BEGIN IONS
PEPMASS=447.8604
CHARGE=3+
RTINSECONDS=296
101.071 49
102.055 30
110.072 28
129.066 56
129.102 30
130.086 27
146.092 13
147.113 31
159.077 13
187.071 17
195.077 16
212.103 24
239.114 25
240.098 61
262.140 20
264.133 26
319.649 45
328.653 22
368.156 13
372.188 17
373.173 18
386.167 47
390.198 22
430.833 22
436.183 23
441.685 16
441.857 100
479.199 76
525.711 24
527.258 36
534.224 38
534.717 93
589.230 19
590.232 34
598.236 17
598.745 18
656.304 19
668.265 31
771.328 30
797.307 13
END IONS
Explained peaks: 101.07 (a1), 102.06 (immonium E), 110.07 (immonium H), 129.10 (y1-H2O), 130.09 (y1-NH3), 147.11 (y1), 159.08 (internal GE-CO), 187.07 (internal GE), 239.11 (b2-H2O), 240.10 (b2-NH3), 262.14 (y2), 264.13 (y4++), 319.65 (y5-H2O++), 328.65 (y5++), 368.16 (b3-NH3), 372.19 (y3-H2O), 373.17 (y3-NH3), 386.17 (y6++), 390.20 (y3), 441.69 (y7-H2O++), 441.86 (parent-H2O+++), 479.20 (y8++), 527.26 (y4), 534.22 (y9-H2O++), 534.72 (y9-NH3++), 589.23 (b10-H2O++), 598.24 (b10++), 598.75 (y10-NH3++), 656.30 (y5), 668.27 (b6-H2O), 771.33 (y6), 797.31 (b7-H2O)
Likeliest peptide: QQQGEDEHQDK - near certain
PTMs: none; Elemental formula: C52H80N18O24; Theoretical neutral mass: 1340.5593 Da; Intensity explained: 83%; Observed mass: 1340.559 Da

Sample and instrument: Material from Homo sapiens was analysed. Experimental condition: material: breast milk. Tandem mass spectra were obtained by HCD.